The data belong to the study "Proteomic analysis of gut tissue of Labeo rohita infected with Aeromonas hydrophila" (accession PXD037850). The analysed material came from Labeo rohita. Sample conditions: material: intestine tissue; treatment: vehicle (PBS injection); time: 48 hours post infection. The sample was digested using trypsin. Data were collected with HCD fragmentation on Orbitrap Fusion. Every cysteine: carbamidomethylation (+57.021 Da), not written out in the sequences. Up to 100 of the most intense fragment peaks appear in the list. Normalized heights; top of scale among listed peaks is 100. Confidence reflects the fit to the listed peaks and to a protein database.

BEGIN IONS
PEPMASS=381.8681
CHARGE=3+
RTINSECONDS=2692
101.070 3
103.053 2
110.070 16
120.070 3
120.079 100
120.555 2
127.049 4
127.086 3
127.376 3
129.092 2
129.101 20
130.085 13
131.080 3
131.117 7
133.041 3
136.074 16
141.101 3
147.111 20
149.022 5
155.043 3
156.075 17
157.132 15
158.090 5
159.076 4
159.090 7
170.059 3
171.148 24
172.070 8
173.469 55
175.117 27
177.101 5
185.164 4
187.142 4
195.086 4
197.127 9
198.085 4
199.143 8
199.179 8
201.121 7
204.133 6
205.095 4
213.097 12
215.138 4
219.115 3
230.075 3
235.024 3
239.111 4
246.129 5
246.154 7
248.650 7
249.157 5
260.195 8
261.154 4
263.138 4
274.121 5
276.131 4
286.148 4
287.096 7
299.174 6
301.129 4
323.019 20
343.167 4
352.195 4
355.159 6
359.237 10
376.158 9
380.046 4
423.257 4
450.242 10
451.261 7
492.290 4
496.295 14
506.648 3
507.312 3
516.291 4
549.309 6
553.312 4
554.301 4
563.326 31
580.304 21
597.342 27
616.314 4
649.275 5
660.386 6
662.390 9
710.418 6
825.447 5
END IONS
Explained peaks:
| m/z | ion |
|---|---|
| 110.070 | immonium H |
| 120.079 | immonium F |
| 158.090 | y1-NH3 |
| 175.117 | y1 |
| 177.101 | a2 |
| 205.095 | b2 |
| 246.154 | y2 |
| 248.650 | y4++ |
| 287.096 | internal GND |
| 299.174 | y5++ |
| 301.129 | b3-H2O |
| 352.195 | internal ITH |
| 359.237 | y3 |
| 496.295 | y4 |
| 597.342 | y5 |
| 710.418 | y6 |
| 825.447 | y7 |
Call: FGNDITHLAR
How sure: 99%
PTMs: none; Formula: C50H78N16O15; Monoisotopic mass: 1142.5833 Da; Error: -0.7 ppm; Intensity explained: 32%; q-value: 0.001; Residues whose order the peaks leave open: F1-G2